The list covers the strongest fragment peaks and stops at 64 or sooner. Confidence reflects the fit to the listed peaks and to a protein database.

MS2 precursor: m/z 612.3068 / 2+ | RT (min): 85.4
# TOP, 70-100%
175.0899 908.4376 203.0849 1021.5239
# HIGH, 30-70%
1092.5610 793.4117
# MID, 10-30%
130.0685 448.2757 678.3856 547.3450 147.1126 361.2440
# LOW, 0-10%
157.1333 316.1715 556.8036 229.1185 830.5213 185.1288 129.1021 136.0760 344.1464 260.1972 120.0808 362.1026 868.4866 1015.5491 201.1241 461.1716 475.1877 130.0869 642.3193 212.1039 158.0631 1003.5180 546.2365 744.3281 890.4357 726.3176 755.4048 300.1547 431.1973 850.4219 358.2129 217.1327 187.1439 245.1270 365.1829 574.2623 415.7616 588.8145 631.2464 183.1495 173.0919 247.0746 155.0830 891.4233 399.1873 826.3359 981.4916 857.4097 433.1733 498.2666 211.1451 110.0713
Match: MALDDMVSTLK (firm)
Mods: none
Formula: C51H90N12O18S2
Calculated monoisotopic mass: 1222.5937 Da
Mass error: +4.3 ppm
Explained intensity: 82%
Cleavages seen: 10 of 10
Source protein: T-complex protein 1 subunit gamma (Cct3, Q6P502)
Taxon: Rattus norvegicus
Precursor neutral mass: 1222.599 Da
Annotation: y1 +K at 147.1126 | y2 +L at 260.1972 | y3 +T at 361.2440 | y4 +S at 448.2757 | y5 +V at 547.3450 | y6 +M at 678.3856 | y7 +D at 793.4117 | y8 +D at 908.4376 | y9 +L at 1021.5239 | y10 +A at 1092.5610 | b2 +MA at 203.0849 | b3 +L at 316.1715 | b4 +D at 431.1973 | y1-18 at 129.1021 | y1-17 at 130.0869 | y8-18 at 890.4357 | y9-18 at 1003.5180 | a2 at 175.0899 | int. AL-28 at 157.1333 | int. AL at 185.1288 | int. LD-28 at 201.1241 | int. LD at 229.1185 | int. DM at 247.0746 | int. ALD at 300.1547 | int. LDD at 344.1464 | int. DDM at 362.1026 | int. DMVS at 433.1733 | int. DDMV at 461.1716 | int. LDDM at 475.1877

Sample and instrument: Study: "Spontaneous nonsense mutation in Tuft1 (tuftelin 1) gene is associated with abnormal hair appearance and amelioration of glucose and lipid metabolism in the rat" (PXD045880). Species sampled: Rattus norvegicus. Conditions of this sample: strain: BXH6 recombinant inbred; material: liver; genotype: wild type. The digestion used trypsin. Instrument and fragmentation method: Orbitrap Exploris 480, HCD.